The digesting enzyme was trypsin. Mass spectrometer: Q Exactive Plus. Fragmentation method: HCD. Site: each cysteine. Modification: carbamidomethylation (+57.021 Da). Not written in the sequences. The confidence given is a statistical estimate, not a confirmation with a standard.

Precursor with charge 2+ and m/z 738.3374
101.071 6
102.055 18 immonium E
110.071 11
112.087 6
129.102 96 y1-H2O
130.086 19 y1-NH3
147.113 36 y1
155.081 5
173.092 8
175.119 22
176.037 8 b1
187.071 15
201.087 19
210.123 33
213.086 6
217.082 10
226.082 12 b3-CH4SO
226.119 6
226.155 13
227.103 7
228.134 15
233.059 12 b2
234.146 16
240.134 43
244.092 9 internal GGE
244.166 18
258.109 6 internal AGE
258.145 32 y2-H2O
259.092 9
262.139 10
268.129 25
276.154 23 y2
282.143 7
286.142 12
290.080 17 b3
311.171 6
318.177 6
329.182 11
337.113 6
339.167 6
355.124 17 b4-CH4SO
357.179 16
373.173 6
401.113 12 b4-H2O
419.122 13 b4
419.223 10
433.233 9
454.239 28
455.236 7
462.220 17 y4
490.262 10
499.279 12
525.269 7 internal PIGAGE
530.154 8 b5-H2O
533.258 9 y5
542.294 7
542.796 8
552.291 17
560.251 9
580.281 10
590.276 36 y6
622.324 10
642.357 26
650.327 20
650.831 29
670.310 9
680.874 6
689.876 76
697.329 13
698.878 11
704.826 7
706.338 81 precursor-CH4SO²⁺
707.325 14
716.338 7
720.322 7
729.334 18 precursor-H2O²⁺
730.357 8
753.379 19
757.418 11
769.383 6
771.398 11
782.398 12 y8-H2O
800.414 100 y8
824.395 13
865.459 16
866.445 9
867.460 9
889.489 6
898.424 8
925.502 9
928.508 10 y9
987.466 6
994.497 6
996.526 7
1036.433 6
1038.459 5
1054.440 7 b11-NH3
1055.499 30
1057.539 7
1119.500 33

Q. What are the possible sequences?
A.
  (fo)-M(ox)GGEEKPIGAGEEK: 90%

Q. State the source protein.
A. Threonine--tRNA ligase 1, cytoplasmic (TARS1, P26639), residues 13 to 26.

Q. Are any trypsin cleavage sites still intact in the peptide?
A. No missed cleavages.

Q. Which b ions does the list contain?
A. b1, b2, b3 and b4.